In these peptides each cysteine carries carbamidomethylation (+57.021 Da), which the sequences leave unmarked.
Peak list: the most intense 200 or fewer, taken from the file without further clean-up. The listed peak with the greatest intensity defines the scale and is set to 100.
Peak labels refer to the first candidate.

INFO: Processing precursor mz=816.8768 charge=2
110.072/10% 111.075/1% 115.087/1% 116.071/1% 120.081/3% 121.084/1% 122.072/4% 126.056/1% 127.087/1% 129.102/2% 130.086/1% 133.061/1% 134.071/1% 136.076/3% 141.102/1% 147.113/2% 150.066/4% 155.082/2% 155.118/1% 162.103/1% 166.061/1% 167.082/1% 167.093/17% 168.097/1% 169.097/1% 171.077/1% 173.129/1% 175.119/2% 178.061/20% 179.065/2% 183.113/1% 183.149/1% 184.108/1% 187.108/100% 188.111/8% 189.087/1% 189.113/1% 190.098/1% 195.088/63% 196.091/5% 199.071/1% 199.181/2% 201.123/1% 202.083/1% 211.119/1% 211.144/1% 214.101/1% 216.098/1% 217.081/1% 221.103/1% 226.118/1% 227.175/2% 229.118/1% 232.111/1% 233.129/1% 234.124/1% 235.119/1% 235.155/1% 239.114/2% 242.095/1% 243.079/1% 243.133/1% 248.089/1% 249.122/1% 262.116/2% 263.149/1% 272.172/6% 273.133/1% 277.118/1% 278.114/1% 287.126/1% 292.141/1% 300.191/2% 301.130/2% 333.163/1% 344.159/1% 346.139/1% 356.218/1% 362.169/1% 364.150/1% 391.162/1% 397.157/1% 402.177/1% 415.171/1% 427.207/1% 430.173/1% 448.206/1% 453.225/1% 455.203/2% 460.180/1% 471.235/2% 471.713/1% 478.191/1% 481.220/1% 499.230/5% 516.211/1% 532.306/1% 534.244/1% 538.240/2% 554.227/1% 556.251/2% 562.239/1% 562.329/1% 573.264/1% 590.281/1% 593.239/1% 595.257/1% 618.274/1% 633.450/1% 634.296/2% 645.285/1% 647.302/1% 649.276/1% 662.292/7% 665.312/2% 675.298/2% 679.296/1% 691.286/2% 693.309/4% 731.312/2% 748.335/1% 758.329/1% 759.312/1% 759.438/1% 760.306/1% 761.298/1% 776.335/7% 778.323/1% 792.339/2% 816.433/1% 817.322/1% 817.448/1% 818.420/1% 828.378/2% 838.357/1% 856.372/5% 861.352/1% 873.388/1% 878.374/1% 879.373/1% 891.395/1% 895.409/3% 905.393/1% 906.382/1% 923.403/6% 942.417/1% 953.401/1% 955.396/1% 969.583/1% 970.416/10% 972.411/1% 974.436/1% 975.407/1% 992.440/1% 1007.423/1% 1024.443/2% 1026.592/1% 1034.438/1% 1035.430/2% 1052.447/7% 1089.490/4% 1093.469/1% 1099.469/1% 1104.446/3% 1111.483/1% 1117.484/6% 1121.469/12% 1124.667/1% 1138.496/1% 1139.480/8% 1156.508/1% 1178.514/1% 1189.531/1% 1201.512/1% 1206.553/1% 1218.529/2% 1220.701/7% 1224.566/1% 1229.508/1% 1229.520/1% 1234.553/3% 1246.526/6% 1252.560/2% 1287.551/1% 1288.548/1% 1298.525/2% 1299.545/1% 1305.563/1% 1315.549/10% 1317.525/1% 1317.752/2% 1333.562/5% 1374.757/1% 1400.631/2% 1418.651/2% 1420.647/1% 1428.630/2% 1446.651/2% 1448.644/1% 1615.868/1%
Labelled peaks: y2 +PA (187.108) | y3 +L (300.191) | b2 +GH (195.088) | b3 +P (292.141) | b4 +Y (455.203) | b5 +T (556.251) | b6 +H (693.309) | b7 +Y (856.372) | b8 +N (970.416) | b9 +F (1117.484) | b10 +E (1246.526) | b11 +S (1333.562) | b12 +L (1446.651) | y2-H2O (169.097) | y12-H2O (1420.647) | b5-H2O (538.240) | b6-H2O (675.298) | b7-H2O (838.357) | b9-H2O (1099.469) | b10-NH3 (1229.508) | b11-H2O (1315.549) | b12-H2O (1428.630) | a2 (167.093) | a4 (427.207) | a6 (665.312) | a7 (828.378) | a8 (942.417) | a9 (1089.490) | a10 (1218.529) | a11 (1305.563) | a12 (1418.651) | internal SL-CO (173.129) | internal SL-H2O (183.113) | internal LP-CO (183.149) | internal ES-CO (189.087) | internal ES-H2O (199.071) | internal SL (201.123) | internal TH-CO (211.119) | internal LP (211.144) | internal ES (217.081) | internal TH-H2O (221.103) | internal HP (235.119) | internal TH (239.114) | internal FE-CO (249.122) | internal HY-CO (273.133) | internal FE (277.118) | internal YN (278.114) | internal HY (301.130) | internal PYT-H2O (344.159) | internal FES-H2O (346.139) | internal PYT (362.169) | internal FES (364.150) | internal NFE (391.162) | internal YTH (402.177) | internal HYN (415.171) | internal NFES (478.191) | internal HPYT (499.230) | internal YNFE (554.227) | internal HYNF (562.239) | internal PYTHY (662.292) | internal PYTHYN (776.335) | Imm-H (110.072) | Imm-F (120.081) | Imm-Y (136.076) | Imm-H M+1 (111.075) | Imm-F M+1 (121.084) | a2 M+1 (168.097) | y2 M+1 (188.111) | y2 M+2 (189.113) | b2 M+1 (196.091)
Ranked matches:
  GHPYTHYNFESLPA (prob. 99%)
PTMs: none
Theoretical neutral mass: 1631.7369 Da
Mass error: +1.3 ppm
Bonds covered: 11 of 13
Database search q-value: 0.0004
Residues the ladder does not order: G1-H2, P13-A14

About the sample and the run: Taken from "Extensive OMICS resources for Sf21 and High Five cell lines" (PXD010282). Organisms in this study: Spodoptera frugiperda and Trichoplusia ni. The sample: strain: Sf21; material: cells; extract: tryptic peptides, high pH reversed-phase prefractionated; method: MaxQuant Andromeda peak list, HCD FTMS. The protease here was trypsin. Fragments with a clear isotope pattern were recalculated as singly charged ions.